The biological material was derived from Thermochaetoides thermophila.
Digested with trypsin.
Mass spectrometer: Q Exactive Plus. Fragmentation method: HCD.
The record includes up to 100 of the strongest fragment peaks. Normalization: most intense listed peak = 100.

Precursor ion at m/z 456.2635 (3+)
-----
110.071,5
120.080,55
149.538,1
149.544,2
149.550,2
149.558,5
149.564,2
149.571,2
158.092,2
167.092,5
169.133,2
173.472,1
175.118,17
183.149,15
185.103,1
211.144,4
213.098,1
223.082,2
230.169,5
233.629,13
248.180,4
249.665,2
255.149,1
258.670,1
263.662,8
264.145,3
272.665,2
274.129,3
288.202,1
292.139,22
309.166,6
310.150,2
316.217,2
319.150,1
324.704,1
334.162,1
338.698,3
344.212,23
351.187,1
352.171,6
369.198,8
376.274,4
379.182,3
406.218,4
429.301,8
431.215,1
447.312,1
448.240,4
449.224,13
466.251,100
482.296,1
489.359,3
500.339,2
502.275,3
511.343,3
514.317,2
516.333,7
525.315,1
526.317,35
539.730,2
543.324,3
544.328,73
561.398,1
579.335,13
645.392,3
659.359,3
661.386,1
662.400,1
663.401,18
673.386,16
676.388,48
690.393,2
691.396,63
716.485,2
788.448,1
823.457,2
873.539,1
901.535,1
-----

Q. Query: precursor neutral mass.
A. Multiplying (m/z − 1.00728) by 3 gives a neutral mass of 1365.769 Da.

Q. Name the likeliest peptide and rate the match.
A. [TMT6plex]-NLSFPLPH[Carbamidomethyl]R [90%]

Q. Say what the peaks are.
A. 466.251 is y3 | 544.328 is b3 | 691.396 is b4 | 120.080 is F immonium | 676.388 is y5 | 526.317 is b3-18 | 344.212 is b1 | 292.139 is int. PH[Carbamidomethyl] | 663.401 is a4 | 175.118 is y1 | 673.386 is b4-18 | 183.149 is int. PL-28 | 449.224 is y3-17 | 233.629 is y3^2 | 579.335 is y4 | 429.301 is a2 | 369.198 is y2 | 516.333 is a3 | 352.171 is y2-17 | 230.169 is tag ion | 110.071 is H immonium | 211.144 is int. PL | 448.240 is y3-18 | 264.145 is int. PH[Carbamidomethyl]-28 | 502.275 is int. PLPH[Carbamidomethyl] | 659.359 is y5-17 | 338.698 is y5^2 | 823.457 is y6 | 316.217 is a1 | 158.092 is y1-17 | 185.103 is y2^2 | 351.187 is y2-18 | 873.539 is a6 | 901.535 is b6 | 788.448 is b5

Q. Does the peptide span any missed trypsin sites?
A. Zero missed sites.

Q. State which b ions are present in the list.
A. b1, b3, b4, b5 and b6.

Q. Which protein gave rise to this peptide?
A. 60S ribosomal protein L20 (CTHT_0056900, G0SCE2, Chaetomium thermophilum), residues 147 to 155.